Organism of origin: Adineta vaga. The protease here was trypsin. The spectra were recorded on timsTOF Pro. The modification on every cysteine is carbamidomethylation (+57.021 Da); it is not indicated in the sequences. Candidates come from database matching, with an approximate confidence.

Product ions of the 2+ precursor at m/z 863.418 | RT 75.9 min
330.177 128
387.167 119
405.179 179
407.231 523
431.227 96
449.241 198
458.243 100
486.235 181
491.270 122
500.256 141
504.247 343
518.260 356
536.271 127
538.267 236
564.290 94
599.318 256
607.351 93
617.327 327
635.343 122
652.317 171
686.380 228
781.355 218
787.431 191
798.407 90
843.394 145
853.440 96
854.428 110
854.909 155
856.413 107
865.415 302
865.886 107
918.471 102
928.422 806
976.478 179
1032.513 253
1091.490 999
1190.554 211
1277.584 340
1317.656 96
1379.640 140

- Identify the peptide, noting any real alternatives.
  ISFTSVYFENMPYK (confidence 99%)

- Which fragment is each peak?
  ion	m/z
b3-H2O	330.177
y3	407.231
b4-H2O	431.227
b4	449.241
b5-H2O	518.260
b5	536.271
y4	538.267
b6-H2O	617.327
b6	635.343
y5	652.317
y6	781.355
b7	798.407
parent-NH3^2	854.909
y7	928.422
y8	1091.490
y9	1190.554
y10	1277.584

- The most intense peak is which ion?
  That's y8 at m/z 1091.490, in other words the last 8 residues (YFENMPYK), charge 1+.

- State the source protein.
  Serine hydroxymethyltransferase (EDS130_LOCUS18335, A0A813WLZ9, Adineta ricciae), residues 149 to 162 (not unique: other genes encoding it, 8).

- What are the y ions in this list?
  y3, y4, y5, y6, y7, y8, y9 and y10.